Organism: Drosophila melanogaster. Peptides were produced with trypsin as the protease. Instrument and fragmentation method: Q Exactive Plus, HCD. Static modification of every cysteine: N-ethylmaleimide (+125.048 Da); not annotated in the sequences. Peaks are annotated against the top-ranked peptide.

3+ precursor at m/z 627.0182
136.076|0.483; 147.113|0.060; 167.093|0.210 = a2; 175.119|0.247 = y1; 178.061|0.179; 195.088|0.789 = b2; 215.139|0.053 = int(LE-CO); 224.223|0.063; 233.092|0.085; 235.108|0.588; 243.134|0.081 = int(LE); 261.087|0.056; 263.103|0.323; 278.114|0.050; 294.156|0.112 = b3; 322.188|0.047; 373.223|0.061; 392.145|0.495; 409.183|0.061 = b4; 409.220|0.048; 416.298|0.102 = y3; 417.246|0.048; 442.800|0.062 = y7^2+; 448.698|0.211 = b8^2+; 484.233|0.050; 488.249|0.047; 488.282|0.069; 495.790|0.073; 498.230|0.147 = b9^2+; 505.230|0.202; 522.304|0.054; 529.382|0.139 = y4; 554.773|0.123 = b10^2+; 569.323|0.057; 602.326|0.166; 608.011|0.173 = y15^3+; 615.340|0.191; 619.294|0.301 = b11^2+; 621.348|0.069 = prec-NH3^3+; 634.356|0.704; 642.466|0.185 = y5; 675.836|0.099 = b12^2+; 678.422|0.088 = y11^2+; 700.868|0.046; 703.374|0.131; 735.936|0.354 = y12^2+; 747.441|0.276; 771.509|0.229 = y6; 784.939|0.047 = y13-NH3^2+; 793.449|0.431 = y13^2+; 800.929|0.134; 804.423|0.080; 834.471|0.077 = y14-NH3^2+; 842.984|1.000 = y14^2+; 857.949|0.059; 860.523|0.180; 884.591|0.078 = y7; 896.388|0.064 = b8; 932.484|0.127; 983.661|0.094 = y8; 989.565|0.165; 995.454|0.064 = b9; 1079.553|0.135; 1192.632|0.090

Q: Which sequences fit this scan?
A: GHVDDRTDVLELLLKR
Estimated confidence: 99%
Probably co-isolated: YNSIAHIFGATTNALER (3+), giving 278.114 is b2 | 417.246 is y3 | 488.282 is y4 | 602.326 is y5 | 703.374 is y6 | 804.423 is y7 | 932.484 is y9 | 1079.553 is y10 | 1192.632 is y11